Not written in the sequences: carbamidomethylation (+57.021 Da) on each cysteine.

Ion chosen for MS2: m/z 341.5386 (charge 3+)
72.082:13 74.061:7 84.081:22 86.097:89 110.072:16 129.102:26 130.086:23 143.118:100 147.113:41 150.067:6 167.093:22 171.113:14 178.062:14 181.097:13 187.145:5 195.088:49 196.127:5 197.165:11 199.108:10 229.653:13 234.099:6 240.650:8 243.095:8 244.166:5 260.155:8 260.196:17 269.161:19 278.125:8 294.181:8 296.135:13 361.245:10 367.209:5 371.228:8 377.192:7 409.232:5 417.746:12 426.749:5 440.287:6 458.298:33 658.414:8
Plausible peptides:
1) GLGHTVPTLK | very strong, 99%
PTMs: none; Chemical formula: C46H79N13O13; Calculated mass: 1021.5920 Da; Backbone bonds with an ion: 6 of 9; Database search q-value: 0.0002; Protein's organism: Caenorhabditis elegans; Measured neutral mass: 1021.594 Da; Order taken from the database: G1-L2, G3-H4, T5-V6
Peak annotations:
y1	147.113
y1++	74.061
y2	260.196
y3	361.245
y4	458.298
y4++	229.653
y6	658.414
y8++	426.749
b2	171.113
y1-H2O	129.102
y1-NH3	130.086
y4-H2O	440.287
y8-H2O++	417.746
a2	143.118
internal-GH-CO	167.093
internal-PT-H2O	181.097
internal-GH	195.088
internal-PT	199.108
internal-GHT-H2O	278.125
internal-GHT	296.135
V immonium	72.082
K-NH3 immonium	84.081
L/I immonium	86.097
H immonium	110.072

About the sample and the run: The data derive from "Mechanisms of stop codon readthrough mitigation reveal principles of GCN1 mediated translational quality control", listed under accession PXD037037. The study covers Caenorhabditis elegans and Homo sapiens. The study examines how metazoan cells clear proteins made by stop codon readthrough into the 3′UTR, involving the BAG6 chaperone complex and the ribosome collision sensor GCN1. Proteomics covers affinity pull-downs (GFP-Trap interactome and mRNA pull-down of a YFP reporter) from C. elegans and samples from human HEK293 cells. The digesting enzyme was trypsin. Spectra were acquired by HCD fragmentation; the instrument was Q Exactive HF.